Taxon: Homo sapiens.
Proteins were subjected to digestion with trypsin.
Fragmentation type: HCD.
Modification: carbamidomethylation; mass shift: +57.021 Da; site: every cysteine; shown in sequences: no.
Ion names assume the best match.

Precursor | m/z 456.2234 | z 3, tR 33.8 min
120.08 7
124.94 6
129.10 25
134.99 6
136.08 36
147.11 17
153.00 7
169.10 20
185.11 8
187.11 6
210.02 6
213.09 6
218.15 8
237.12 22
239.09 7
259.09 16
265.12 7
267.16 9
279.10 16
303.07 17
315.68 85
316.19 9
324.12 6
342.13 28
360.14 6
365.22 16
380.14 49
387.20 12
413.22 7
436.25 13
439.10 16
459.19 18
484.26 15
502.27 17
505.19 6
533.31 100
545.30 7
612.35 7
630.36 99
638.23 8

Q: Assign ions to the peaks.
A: {"y1 +K": 147.11, "y2 +A": 218.15, "y3 +F": 365.22, "y4 +A": 436.25, "y5 +P": 533.31, "y5^2": 267.16, "y6 +P": 630.36, "y6^2": 315.68, "b2 +EE": 259.09, "b3 +T": 360.14, "b5 +YD": 638.23, "y1-H2O": 129.10, "b3-H2O": 342.13, "b4-H2O": 505.19, "int PA": 169.10, "int TY-CO": 237.12, "int TY": 265.12, "int YD": 279.10, "int TYD": 380.14, "int PAFA": 387.20, "int PPAF": 413.22, "int PPAFA": 484.26, "immonium F": 120.08, "immonium Y": 136.08}

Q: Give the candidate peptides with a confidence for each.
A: EETYDVPPAFAK 99%